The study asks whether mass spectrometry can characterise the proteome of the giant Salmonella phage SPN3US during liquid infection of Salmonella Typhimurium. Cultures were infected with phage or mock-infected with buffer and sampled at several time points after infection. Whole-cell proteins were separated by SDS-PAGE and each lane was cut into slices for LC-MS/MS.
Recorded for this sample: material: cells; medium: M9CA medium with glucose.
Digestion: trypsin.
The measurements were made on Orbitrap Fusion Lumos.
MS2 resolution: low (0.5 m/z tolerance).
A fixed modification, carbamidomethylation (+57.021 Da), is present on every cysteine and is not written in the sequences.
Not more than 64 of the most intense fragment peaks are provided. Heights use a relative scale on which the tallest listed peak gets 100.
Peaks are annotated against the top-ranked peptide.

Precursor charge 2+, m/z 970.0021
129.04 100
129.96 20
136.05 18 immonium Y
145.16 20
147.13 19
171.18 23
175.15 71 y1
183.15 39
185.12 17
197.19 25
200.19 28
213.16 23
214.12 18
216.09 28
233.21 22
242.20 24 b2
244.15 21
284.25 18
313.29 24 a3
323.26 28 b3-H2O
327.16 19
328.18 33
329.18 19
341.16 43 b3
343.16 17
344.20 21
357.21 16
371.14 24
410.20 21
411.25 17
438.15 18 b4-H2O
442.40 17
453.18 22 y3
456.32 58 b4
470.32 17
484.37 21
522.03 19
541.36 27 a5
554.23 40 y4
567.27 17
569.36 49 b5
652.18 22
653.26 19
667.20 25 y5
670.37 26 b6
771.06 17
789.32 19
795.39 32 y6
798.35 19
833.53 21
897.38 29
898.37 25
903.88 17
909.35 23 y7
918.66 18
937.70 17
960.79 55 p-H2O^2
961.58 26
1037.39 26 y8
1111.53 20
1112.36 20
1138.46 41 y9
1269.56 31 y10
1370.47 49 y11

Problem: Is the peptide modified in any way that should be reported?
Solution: Modifications to report: none.

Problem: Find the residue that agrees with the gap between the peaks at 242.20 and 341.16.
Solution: Spacing 98.96 -> valine (V), residue mass 99.07.

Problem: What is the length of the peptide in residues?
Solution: The peptide is 16 residues long.

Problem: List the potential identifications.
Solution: KLVDITMTQNQITYDR (confident, 99%)

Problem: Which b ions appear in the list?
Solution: b2, b3, b4, b5 and b6.

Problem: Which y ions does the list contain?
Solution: y1, y3, y4, y5, y6, y7, y8, y9, y10 and y11.